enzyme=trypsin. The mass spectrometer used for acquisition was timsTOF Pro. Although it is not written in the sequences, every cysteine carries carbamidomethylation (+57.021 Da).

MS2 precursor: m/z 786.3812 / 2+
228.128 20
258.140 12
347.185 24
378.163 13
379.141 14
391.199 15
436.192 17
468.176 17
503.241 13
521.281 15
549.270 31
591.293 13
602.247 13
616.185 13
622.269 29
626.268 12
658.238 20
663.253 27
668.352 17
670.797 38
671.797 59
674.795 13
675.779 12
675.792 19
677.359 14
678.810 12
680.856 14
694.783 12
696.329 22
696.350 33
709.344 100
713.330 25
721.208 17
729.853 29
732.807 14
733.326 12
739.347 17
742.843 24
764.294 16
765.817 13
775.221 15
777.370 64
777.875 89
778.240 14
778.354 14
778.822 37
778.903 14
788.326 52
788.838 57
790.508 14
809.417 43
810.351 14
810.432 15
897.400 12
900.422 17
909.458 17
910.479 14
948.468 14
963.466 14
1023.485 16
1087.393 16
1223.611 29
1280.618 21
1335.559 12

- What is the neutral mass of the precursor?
  Result 1570.748 Da; calc: (m/z − 1.00728) × 2.

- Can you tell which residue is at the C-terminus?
  K, that is, lysine.

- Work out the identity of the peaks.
  709.344 = y13++, 777.875 = prec-NH3++, 777.370 = prec-H2O++, 809.417 = b8, 696.350 = b7, 549.270 = b6, 1223.611 = y11, 713.330 = b14++, 347.185 = y3, 1280.618 = y12, 436.192 = b5, 1023.485 = y9, 521.281 = a6, 503.241 = y9-H2O++, 258.140 = y2-H2O

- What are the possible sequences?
  PGHGSLFIEDTAAEK
Probability correct: 99%

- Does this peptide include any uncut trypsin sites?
  None present.

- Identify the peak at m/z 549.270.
  The identity of the m/z 549.270 peak is b6: the first 6 residues (PGHGSL), charge 1+.